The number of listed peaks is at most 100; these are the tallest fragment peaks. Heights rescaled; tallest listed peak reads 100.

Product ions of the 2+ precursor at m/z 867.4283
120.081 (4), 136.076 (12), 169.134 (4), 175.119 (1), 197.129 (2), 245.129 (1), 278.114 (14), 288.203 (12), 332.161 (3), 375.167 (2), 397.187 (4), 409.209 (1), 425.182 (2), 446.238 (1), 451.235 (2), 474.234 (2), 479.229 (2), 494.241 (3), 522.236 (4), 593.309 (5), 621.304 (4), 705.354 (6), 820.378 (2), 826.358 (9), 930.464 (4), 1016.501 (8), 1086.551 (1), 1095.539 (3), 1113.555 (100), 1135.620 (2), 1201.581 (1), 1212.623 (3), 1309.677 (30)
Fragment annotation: y_1 +R 175.12, y_2 +I 288.20, y_6 705.35, y_7 +D 820.38, y_9 +PV 1016.50, y_10 +P 1113.56, y_11 +V 1212.62, y_12 +P 1309.68, b_3 +GGY 278.11, b_4 +F 425.18, b_5 +P 522.24, b_6 +V 621.30, y_10-H2O 1095.54, a_4 397.19, a_5 494.24, a_6 593.31, int PV-CO 169.13, int PV 197.13, int FP 245.13, int PPVD 409.21, F immonium 120.08, Y immonium 136.08
ID: GGYFPVPPVDSSQDIR
Match confidence: 99%
Alternative assignments: none in contention
Mods: none | Calculated monoisotopic mass: 1732.8420 Da | Mass error: -0.0 ppm | Backbone bonds with an ion: 9 of 15 | Precursor neutral mass: 1732.842 Da | Residues whose order the peaks leave open: G1-Y3, P8-V9, S11-D14

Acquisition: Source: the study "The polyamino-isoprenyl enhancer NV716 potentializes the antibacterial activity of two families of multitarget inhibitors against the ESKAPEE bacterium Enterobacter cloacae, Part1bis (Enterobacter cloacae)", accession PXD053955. The sample originates from Enterobacter cloacae. The sample: strain: ATCC 23355; material: cell lysate; extract: streptavidin enrichment of click-labelled proteins. The proteins underwent trypsin digestion. Instrument of acquisition: Q Exactive Plus. Note that fragments of known charge are reported as if singly charged.